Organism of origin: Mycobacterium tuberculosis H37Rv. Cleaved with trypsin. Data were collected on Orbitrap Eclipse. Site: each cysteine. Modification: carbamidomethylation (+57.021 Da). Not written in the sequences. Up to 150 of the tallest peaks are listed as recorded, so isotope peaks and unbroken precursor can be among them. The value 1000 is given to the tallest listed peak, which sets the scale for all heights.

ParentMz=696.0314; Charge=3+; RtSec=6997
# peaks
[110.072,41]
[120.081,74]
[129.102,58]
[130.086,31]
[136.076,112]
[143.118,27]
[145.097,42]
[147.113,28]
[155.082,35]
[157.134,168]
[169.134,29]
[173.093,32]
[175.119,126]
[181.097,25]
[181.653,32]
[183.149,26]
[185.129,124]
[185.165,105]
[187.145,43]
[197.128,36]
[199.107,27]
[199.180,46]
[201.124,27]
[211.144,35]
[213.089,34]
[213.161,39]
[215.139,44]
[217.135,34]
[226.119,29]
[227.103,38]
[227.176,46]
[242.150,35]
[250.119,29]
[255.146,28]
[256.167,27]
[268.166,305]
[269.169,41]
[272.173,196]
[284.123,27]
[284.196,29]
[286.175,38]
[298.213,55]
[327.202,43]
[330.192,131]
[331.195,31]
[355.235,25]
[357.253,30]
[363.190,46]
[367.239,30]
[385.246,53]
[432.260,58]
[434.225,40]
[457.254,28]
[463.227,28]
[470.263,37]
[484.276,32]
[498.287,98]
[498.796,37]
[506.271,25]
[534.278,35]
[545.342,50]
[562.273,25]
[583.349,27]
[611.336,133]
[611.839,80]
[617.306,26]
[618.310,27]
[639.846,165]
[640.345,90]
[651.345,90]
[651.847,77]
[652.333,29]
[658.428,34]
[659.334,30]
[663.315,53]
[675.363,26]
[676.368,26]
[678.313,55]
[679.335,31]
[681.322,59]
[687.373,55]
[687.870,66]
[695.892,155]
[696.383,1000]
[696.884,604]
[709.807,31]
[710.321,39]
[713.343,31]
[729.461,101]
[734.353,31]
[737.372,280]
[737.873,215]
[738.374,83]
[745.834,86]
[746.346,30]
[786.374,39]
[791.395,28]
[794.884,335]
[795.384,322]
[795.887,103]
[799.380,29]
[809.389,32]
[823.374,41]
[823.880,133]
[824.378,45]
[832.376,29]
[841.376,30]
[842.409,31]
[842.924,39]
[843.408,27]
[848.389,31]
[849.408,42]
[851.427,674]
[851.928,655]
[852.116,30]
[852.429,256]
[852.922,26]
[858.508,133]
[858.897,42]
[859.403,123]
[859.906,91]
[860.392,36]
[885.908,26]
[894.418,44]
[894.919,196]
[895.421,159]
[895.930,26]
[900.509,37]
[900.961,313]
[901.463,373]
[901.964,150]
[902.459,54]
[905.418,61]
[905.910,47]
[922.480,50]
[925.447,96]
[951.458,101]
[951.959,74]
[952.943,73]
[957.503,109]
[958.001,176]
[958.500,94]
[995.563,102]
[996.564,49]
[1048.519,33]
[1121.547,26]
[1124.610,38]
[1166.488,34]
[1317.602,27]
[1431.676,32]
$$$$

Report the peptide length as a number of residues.
Number of residues: 19.

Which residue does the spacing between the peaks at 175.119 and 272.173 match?
Measured gap 97.054 versus residue mass 97.053: a match to proline (P).

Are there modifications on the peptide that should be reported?
Negative.

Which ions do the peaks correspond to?
175.119 y1 +R; 272.173 y2 +P; 832.376 y7; 651.345 y11++; 737.372 y13++ +GD; 794.884 y14++ +D; 851.427 y15++ +L; 900.961 y16++ +V; 957.503 y17++ +L; 173.093 b2 +AT; 286.175 b3 +L; 385.246 b4 +V; 255.146 y2-NH3; 786.374 y14-NH3++; 155.082 b2-H2O; 268.166 b3-H2O; 367.239 b4-H2O; 145.097 a2; 357.253 a4; 269.169 b3-H2O 13C; 651.847 y11++ 13C; 737.873 y13++ 13C; 738.374 y13++ 13C2; 795.384 y14++ 13C; 795.887 y14++ 13C2; 851.928 y15++ 13C; 852.429 y15++ 13C2; 901.463 y16++ 13C; 901.964 y16++ 13C2; 902.459 y16++ 13C3; 958.001 y17++ 13C; 958.500 y17++ 13C2

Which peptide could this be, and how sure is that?
ATLVLDGDTLRVETNSEPR 0.99
Likely co-fragmented peptide: LGPEHEALIGTVR (2+, m/z 696.39): 432.260 y4; 545.342 y5; 658.428 y6; 663.315 b6; 729.461 y7; 734.353 b7; 858.508 y8; 995.563 y9; 1124.610 y10